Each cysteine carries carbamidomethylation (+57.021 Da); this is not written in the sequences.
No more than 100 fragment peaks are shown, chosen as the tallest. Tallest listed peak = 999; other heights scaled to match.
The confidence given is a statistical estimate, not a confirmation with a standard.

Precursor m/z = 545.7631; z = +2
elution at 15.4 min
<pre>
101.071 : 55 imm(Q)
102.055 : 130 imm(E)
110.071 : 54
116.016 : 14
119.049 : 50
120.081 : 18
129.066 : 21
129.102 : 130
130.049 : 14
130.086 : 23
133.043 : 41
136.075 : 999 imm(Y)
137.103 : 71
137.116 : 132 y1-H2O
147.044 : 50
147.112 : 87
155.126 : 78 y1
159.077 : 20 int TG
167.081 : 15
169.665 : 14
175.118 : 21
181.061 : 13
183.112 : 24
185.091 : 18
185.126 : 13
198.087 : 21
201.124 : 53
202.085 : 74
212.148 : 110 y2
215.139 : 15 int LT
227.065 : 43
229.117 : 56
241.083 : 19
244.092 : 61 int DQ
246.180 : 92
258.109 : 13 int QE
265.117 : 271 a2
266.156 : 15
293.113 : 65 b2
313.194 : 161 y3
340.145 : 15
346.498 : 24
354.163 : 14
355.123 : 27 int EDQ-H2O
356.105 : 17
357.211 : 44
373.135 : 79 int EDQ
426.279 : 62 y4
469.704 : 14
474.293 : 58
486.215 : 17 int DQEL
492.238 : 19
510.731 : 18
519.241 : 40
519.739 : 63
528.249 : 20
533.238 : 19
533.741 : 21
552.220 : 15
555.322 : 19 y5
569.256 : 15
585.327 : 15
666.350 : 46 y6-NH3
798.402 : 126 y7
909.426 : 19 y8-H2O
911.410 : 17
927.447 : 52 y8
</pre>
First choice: YEDQELTGK(+8.01) - 0.99
Calculated monoisotopic mass: 1089.5070 Da
Cleavages seen: 7 of 8
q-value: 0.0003
Source protein: Tyrosine-protein kinase BAZ1B (BAZ1B, Q9UIG0)
Residues: 580-588
Residues whose order the peaks leave open: D3-Q4

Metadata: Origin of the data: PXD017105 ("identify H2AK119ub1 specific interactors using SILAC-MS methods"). The biological material was derived from Homo sapiens. Experimental condition: strain: HEK293T; material: nuclear extract pull-down; extract: mononucleosome pull-down, in-gel digest; bait: H2AK119ub1 mononucleosome and unmodified H2A mononucleosome mixed. For digestion, trypsin was used. These are HCD spectra acquired on Q Exactive.